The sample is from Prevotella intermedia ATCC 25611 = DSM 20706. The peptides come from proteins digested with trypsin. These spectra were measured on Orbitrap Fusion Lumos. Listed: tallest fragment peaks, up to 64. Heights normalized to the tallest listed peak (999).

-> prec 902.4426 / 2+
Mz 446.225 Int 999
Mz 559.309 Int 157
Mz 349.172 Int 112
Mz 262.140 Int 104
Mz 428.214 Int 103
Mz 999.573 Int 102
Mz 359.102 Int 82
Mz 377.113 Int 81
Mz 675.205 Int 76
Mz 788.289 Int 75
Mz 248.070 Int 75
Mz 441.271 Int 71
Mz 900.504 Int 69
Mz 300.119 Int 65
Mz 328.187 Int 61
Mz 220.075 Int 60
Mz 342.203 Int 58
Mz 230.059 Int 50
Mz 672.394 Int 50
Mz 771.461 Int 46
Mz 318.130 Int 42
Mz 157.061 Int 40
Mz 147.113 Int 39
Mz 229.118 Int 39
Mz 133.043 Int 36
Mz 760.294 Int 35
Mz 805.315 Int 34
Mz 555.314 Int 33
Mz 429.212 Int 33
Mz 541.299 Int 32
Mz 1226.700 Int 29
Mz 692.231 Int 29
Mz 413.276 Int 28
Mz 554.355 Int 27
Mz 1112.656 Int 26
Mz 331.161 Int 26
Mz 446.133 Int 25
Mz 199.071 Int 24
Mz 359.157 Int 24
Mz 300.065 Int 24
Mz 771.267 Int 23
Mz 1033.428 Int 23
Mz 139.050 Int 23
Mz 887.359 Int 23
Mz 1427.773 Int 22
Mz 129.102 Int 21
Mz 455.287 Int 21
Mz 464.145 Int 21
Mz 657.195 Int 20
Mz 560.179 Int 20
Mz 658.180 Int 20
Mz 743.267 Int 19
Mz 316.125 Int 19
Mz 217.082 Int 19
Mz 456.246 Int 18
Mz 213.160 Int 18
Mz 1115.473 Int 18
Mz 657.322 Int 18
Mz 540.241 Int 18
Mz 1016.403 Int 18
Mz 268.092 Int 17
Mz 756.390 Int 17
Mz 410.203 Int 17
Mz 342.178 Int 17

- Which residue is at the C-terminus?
  K, that is, lysine.

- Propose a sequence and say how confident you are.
  * C[+57.0215]SESNNIVEVIIPSDK	0.99

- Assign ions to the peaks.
  y1 147.113
y2 262.140
y3 349.172
y4 446.225
y5 559.309
y6 672.394
y7 771.461
y8 900.504
y9 999.573
y10 1112.656
y11 1226.700
y13 1427.773
b2 248.070
b3 377.113
b4 464.145
b6 692.231
b7 805.315
b9 1033.428
y1-H2O 129.102
y3-H2O 331.161
y4-H2O 428.214
y5-H2O 541.299
b2-H2O 230.059
b3-H2O 359.102
b4-H2O 446.133
b5-H2O 560.179
b6-NH3 675.205
b7-NH3 788.289
b8-NH3 887.359
b9-NH3 1016.403
b10-NH3 1115.473
a1 133.043
a2 220.075
int(SE-H2O) 199.071
int(IV) 213.160
int(SE) 217.082
int(VE) 229.118
int(PSD) 300.119
int(SNN) 316.125
int(VEV) 328.187
int(NNI) 342.178
int(IVE) 342.203
int(SNNI) 429.212
int(IVEV) 441.271
int(EVII) 455.287
int(NIVE) 456.246

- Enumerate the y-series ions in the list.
  y1, y2, y3, y4, y5, y6, y7, y8, y9, y10, y11 and y13.